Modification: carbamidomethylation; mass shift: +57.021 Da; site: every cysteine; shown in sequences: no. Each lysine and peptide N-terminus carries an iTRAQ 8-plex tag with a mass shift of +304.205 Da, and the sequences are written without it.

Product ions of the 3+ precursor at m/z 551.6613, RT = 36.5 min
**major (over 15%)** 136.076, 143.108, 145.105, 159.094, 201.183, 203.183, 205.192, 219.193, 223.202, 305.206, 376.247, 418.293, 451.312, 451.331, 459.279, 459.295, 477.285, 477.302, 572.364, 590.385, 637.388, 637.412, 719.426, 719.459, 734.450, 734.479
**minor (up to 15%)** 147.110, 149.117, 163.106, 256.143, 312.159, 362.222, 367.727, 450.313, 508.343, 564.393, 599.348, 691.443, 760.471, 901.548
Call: ATLELSPWK
Estimated confidence: secure
Formula: C63[13C]14H125N17[15N]2O20
Precursor error: -8.3 ppm
Matched intensity: 43%
Cleavages seen: 7 of 8
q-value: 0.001
Source protein: Vitellogenin domain-containing protein (APOB, A0ABI7X5H2)
Observed mass: 1651.962 Da
Order taken from the database: L5-S6
Annotated peaks: 451.312 [y1+], 719.426 [b4+], 376.247 [b1+], 159.094 [imm W], 590.385 [b3+], 477.302 [b2+], 637.388 [y2+], 459.279 [b2-H2O+], 572.364 [b3-H2O+], 734.450 [y3+], 367.727 [y3++]

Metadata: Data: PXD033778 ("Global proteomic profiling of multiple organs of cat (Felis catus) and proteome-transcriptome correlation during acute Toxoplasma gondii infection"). The material is from Felis catus. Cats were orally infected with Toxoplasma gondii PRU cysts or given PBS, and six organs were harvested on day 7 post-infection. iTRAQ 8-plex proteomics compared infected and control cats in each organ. Conditions of this sample: time: 7 days post-infection. Protein digestion was performed with trypsin. The peptides were measured on TripleTOF 5600.